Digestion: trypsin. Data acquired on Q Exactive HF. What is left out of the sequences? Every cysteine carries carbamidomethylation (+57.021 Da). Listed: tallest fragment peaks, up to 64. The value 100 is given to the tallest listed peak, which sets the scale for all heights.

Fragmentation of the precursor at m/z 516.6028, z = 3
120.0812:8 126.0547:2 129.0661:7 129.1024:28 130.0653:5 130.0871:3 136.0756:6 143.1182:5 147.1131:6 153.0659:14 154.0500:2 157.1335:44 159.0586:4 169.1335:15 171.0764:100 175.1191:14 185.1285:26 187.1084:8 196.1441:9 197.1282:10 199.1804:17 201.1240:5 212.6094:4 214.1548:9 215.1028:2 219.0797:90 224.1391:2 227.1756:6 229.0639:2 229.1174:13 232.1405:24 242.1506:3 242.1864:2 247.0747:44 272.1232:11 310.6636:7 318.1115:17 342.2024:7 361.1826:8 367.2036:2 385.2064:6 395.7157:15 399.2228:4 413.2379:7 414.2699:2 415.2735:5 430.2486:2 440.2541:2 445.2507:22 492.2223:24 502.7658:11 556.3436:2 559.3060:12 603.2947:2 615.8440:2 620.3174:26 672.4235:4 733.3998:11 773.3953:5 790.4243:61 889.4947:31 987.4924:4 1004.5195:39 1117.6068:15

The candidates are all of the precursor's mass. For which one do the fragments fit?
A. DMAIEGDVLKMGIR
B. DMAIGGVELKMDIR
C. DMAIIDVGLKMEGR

C, which is DMAIIDVGLKMEGR. Per candidate, the matched b and y ions number 6 for A, 6 for B and 19 for C.

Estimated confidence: 99%
Annotated peaks:
ion	m/z
int(AI-CO)	157.1335
y1+	175.1191
int(AI)	185.1285
int(DV-CO)	187.1084
int(II-CO)	199.1804
int(ID-CO)	201.1240
int(DV)	215.1028
a2+	219.0797
int(II)	227.1756
b2-H2O+	229.0639
int(ID)	229.1174
y2+	232.1405
int(LK)	242.1864
b2+	247.0747
int(DVG)	272.1232
y5++	310.6636
b3+	318.1115
int(IID)	342.2024
y3+	361.1826
y6++	367.2036
int(IDVG)	385.2064
y7++	395.7157
int(AIID)	413.2379
int(GLKM)	430.2486
y8++	445.2507
y4+	492.2223
y9++	502.7658
y10++	559.3060
y5-NH3+	603.2947
y11++	615.8440
y5+	620.3174
y6+	733.3998
y7-NH3+	773.3953
y7+	790.4243
y8+	889.4947
y9-NH3+	987.4924
y9+	1004.5195
y10+	1117.6068